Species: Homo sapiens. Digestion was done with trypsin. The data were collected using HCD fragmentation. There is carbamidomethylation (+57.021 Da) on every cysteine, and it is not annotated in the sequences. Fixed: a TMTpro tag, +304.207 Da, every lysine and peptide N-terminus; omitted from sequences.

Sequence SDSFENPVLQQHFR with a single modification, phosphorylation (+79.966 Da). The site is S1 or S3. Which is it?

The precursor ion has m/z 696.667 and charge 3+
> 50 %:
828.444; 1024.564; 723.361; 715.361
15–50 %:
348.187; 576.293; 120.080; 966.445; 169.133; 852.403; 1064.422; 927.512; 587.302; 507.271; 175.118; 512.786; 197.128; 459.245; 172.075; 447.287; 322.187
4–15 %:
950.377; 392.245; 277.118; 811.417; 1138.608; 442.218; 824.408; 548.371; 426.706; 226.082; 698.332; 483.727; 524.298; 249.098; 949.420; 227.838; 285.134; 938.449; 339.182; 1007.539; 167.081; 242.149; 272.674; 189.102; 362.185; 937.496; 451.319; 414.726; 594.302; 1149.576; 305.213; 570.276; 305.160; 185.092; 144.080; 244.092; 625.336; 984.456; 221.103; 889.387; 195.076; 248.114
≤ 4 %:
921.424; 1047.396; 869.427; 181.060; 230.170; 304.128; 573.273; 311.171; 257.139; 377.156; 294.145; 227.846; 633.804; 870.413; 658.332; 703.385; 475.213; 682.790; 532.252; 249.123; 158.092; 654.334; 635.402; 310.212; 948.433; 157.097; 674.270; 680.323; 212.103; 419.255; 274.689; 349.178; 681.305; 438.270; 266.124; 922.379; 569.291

SDS(+79.97)FENPVLQQHFR, with S3 as the site. For b1 at 392.245 and b2 at 507.271, S3 gives a match and placement on S1 gives none.

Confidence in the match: 99%
Labelled peaks: 120.080 [F immonium]; 158.092 [y1-NH3]; 169.133 [int PV-CO]; 175.118 [y1]; 197.128 [int PV]; 212.103 [int NP]; 226.082 [int EN-H2O]; 242.149 [int LQ]; 244.092 [int EN]; 249.123 [int FE-CO]; 257.139 [int HF-CO]; 266.124 [int QH]; 277.118 [int FE]; 285.134 [int HF]; 305.160 [y2-NH3]; 305.213 [whole tag]; 310.212 [int PVL]; 311.171 [int NPV]; 322.187 [y2]; 392.245 [b1]; 414.726 [y6 2+]; 438.270 [int PVLQ]; 442.218 [y3-NH3]; 459.245 [y3]; 507.271 [b2]; 512.786 [y8 2+]; 569.291 [y4-H2O]; 570.276 [y4-NH3]; 576.293 [b3-H3PO4]; 587.302 [y4]; 674.270 [b3]; 698.332 [y5-NH3]; 703.385 [int PVLQQH]; 715.361 [y5]; 723.361 [b4-H3PO4]; 811.417 [y6-NH3]; 828.444 [y6]; 852.403 [b5-H3PO4]; 922.379 [a5]; 927.512 [y7]; 948.433 [b13-H2O 2+]; 950.377 [b5]; 966.445 [b6-H3PO4]; 1007.539 [y8-NH3]; 1024.564 [y8]; 1047.396 [b6-NH3]; 1064.422 [b6]; 1138.608 [y9]